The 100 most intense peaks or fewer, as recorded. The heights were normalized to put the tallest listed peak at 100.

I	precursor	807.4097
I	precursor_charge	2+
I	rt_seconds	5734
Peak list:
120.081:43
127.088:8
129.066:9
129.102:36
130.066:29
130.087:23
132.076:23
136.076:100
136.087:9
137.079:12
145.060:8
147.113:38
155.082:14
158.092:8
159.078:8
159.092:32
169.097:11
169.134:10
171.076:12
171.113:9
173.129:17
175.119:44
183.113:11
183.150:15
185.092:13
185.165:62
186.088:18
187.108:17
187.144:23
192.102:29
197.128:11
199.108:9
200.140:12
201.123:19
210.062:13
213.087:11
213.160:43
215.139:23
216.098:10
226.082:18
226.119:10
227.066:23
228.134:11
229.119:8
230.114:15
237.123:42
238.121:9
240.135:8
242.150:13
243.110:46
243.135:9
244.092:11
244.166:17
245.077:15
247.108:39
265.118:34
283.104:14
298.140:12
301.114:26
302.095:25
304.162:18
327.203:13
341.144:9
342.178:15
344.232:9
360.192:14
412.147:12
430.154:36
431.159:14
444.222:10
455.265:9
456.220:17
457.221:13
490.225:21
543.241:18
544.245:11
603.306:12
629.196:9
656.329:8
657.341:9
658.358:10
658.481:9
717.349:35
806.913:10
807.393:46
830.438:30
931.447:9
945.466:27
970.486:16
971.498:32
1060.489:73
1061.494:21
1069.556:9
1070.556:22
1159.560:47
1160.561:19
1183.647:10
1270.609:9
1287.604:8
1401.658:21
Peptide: LVNQVDDINLGEER, probability 0.99
Mods: none | Explained intensity: 26% | Bond coverage: 11 of 13 | Protein: Tyrosine-protein phosphatase cdc-14 (cdc-14, P81299) | Location: 372-385 | Observed mass: 1612.805 Da | Residues whose order the peaks leave open: L1-V2, G11-E12
Ion assignments: 175.119: y1, 304.162: y2, 490.225: y4, 603.306: y5, 717.349: y6, 830.438: y7, 945.466: y8, 1060.489: y9, 1159.560: y10, 1287.604: y11, 1401.658: y12, 213.160: b2, 327.203: b3, 455.265: b4, 158.092: y1-NH3, 185.165: a2, 342.178: int VNQ, 1061.494: y9 isotope, 1160.561: y10 isotope

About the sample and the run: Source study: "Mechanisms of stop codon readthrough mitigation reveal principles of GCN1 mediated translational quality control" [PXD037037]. Species in the dataset: Caenorhabditis elegans and Homo sapiens. Digestion of the proteins employed trypsin. MS/MS on Q Exactive HF, fragmentation by HCD.